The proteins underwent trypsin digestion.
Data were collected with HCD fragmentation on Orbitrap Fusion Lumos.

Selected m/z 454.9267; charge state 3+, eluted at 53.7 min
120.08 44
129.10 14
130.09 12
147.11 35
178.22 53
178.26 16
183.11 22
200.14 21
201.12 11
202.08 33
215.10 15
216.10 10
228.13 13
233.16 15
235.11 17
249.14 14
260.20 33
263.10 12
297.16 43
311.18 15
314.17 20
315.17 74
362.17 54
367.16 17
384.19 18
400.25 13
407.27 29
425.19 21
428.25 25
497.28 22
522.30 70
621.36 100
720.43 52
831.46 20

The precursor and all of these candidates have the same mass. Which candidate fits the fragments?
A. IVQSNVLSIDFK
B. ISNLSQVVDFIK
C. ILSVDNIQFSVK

The answer is B, ISNLSQVVDFIK. Count of matched b and y ions: 3 for A, 9 for B and 1 for C.

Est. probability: 0.99
What each peak is:
120.08 → F immonium
129.10 → y1-H2O
130.09 → y1-NH3
147.11 → y1
183.11 → b2-H2O
201.12 → b2
202.08 → int. SN
215.10 → int. VD
216.10 → int. SQ
235.11 → int. DF-CO
260.20 → y2
263.10 → int. DF
297.16 → b3-H2O
314.17 → int. VVD
315.17 → b3
362.17 → int. VDF
400.25 → a4
407.27 → y3
428.25 → b4
497.28 → b5-H2O
522.30 → y4
621.36 → y5
720.43 → y6
831.46 → y7-NH3